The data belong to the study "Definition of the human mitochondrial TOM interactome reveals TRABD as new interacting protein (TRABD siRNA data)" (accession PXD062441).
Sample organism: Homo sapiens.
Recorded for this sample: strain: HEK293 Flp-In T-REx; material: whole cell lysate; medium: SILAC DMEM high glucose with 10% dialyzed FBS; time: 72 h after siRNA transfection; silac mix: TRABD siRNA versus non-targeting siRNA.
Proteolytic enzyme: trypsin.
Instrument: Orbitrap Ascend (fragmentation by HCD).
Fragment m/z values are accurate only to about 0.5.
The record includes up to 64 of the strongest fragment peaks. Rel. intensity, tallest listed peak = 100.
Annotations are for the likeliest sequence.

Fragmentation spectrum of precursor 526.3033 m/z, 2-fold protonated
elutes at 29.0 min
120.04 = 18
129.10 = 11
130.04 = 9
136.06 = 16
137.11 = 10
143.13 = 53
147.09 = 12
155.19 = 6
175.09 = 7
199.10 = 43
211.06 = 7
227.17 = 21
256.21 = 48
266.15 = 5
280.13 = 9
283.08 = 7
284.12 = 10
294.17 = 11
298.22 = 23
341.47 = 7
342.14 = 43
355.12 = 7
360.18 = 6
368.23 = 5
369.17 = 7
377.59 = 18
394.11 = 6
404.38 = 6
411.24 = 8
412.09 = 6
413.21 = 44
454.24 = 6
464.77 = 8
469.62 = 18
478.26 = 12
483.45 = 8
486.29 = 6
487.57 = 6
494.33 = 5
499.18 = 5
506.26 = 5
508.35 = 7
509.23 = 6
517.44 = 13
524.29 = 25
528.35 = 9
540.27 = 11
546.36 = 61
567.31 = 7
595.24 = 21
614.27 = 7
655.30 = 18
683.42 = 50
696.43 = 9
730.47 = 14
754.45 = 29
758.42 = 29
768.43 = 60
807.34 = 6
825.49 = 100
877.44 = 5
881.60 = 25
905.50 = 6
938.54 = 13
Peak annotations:
y6+ 768.43
a2+ 143.13
a3+ 256.21
y7+ 881.60
b6-NH3+ 595.24
y8+ 938.54
parent-H2O++ 517.44
y1+ 147.09
y1-H2O+ 129.10
y2+ or b3+ 284.12
b8+ 905.50
a8+ 877.44
Interpretation: LGIDVNRHK
Est. probability: 0.80
Other contenders: LLEKHAQGR (prob. 0.05)
The evidence is split between these peptides.